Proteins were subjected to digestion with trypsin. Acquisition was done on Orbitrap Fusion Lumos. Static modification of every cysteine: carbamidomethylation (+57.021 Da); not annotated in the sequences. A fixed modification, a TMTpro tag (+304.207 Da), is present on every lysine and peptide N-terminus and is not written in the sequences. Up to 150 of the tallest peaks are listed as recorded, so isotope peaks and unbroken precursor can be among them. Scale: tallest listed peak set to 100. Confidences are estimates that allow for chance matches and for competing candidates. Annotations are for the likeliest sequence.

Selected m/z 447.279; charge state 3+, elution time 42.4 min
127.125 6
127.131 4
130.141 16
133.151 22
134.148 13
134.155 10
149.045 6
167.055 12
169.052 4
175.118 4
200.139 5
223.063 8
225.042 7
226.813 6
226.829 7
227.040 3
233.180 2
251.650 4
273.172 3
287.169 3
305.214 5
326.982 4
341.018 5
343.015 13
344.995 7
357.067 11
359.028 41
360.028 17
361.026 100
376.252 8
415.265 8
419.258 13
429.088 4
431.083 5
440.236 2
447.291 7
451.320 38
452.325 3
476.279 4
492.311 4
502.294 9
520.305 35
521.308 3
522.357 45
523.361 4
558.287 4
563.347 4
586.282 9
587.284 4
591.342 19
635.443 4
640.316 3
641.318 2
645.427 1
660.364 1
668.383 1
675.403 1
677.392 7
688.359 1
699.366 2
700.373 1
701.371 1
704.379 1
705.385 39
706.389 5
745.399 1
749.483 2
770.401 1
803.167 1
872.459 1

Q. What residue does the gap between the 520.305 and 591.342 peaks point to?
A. The match is alanine (A): gap 71.037, residue mass 71.037.

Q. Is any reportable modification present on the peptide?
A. Negative.

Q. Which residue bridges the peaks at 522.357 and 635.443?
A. That is a gap of 113.086, so it matches leucine or isoleucine (L/I) (residue mass 113.084).

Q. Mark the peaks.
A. 451.320 -> y1 +K, 522.357 -> y2 +A, 635.443 -> y3 +I, 749.483 -> y4 +N, 419.258 -> b1 +N, 520.305 -> b2 +T, 591.342 -> b3 +A, 705.385 -> b4 +N, 502.294 -> b2-H2O, 688.359 -> b4-NH3, 492.311 -> a2, 563.347 -> a3, 677.392 -> a4, 305.214 -> whole tag, 127.125 -> tag reporter, 127.131 -> tag reporter, 130.141 -> tag reporter, 133.151 -> tag reporter, 134.148 -> tag reporter, 134.155 -> tag reporter, 452.325 -> y1 M+1, 521.308 -> b2 M+1, 523.361 -> y2 M+1, 706.389 -> b4 M+1

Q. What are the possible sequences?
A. NTANIAK (very high)